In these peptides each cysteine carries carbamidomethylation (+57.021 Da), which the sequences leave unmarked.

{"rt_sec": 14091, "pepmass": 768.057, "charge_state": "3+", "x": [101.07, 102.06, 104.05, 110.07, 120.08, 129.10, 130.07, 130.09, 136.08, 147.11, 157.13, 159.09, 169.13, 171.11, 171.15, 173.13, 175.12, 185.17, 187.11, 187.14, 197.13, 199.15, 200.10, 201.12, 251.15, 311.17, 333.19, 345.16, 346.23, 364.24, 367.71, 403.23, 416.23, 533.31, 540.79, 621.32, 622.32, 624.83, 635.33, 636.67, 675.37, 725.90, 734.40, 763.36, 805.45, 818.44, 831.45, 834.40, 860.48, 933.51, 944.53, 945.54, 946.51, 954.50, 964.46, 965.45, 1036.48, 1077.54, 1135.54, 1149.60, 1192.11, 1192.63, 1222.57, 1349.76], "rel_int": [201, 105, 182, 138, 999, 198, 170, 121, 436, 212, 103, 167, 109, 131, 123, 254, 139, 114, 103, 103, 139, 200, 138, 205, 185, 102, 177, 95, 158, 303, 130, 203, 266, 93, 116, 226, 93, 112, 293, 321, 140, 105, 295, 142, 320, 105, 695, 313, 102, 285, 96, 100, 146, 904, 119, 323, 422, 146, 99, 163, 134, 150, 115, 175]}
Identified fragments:
* 147.11 = y1
* 333.19 = y2
* 533.31 = y4
* 763.36 = y6
* 834.40 = y7
* 965.45 = y8
* 1036.48 = y9
* 1135.54 = y10
* 1222.57 = y11
* 251.15 = b2
* 364.24 = b3
* 621.32 = b5
* 311.17 = b5²⁺
* 734.40 = b6
* 367.71 = b6²⁺
* 805.45 = b7
* 403.23 = b7²⁺
* 933.51 = b8
* 540.79 = b9²⁺
* 129.10 = y1-H2O
* 130.09 = y1-NH3
* 346.23 = b3-H2O
* 1149.60 = b10-H2O
* 624.83 = b11-H2O²⁺
* 171.11 = internal-VA
* 173.13 = internal-SL-CO
* 187.11 = internal-SV
* 200.10 = internal-AQ
* 201.12 = internal-SL
* 345.16 = internal-CIA
* 101.07 = immonium Q
* 104.05 = immonium M
* 110.07 = immonium H
* 120.08 = immonium F
* 159.09 = immonium W
Proposed peptides:
* HLIPCIAQFSVAMADDSLWK 0.99
Modifications: only the fixed ones; Matched intensity: 56%; Measured neutral mass: 2301.149 Da; Residues the ladder does not order: H1-L2, P4-C5, S17-L18

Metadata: Species: Homo sapiens. Conditions of this sample: material: cell line; clinical group: cervical cancer; strain: ME180. Enzyme used for proteolysis: trypsin. Fragmentation: HCD.